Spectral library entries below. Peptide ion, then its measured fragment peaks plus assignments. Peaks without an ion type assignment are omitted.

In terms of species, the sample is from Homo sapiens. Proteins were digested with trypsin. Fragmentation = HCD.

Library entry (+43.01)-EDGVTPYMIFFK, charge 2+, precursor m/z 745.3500
1. 120.080	29.0 (immonium F)
2. 129.102	21.0 (y(1)-H2O)
3. 130.086	11.8 (y(1)-NH3)
4. 136.075	22.5 (immonium Y)
5. 145.060	23.5 (a(1))
6. 147.112	20.6 (y(1))
7. 173.055	61.5 (b(1))
8. 173.127	8.9 (int(VT-CO))
9. 201.123	19.4 (int(VT))
10. 233.127	11.4 (int(PY-CO))
11. 258.144	8.9 (int(GVT))
12. 261.122	20.0 (int(PY))
13. 288.081	60.6 (b(2))
14. 294.179	17.9 (y(2))
15. 345.102	100.0 (b(3))
16. 373.169	12.2 (int(DGVT))
17. 392.160	27.6 (int(PYM))
18. 441.248	32.2 (y(3))
19. 493.212	13.2 (int(TPYM))
20. 505.246	15.0 (int(PYMI))
21. 554.331	14.5 (y(4))
22. 652.314	10.7 (int(PYMIF))
23. 685.377	10.4 (y(5))
24. 945.486	59.1 (y(7))
25. 1046.534	57.5 (y(8))
26. 1317.657	10.7 (y(11))
Probability: 99%

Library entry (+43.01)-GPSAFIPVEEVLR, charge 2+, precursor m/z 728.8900
1. 120.080	35.6 (immonium F)
2. 175.118	8.9 (y(1))
3. 198.086	4.6 (b(2))
4. 267.107	25.6 (b(3)-H2O)
5. 285.119	2.6 (b(3))
6. 338.144	41.1 (b(4)-H2O)
7. 356.155	22.9 (b(4))
8. 403.194	5.9 (int(PSAF))
9. 503.224	12.0 (b(5))
10. 841.473	100.0 (y(7))
11. 954.553	16.7 (y(8))
12. 1101.628	28.5 (y(9))
13. 1172.660	7.4 (y(10))
Probability: 99%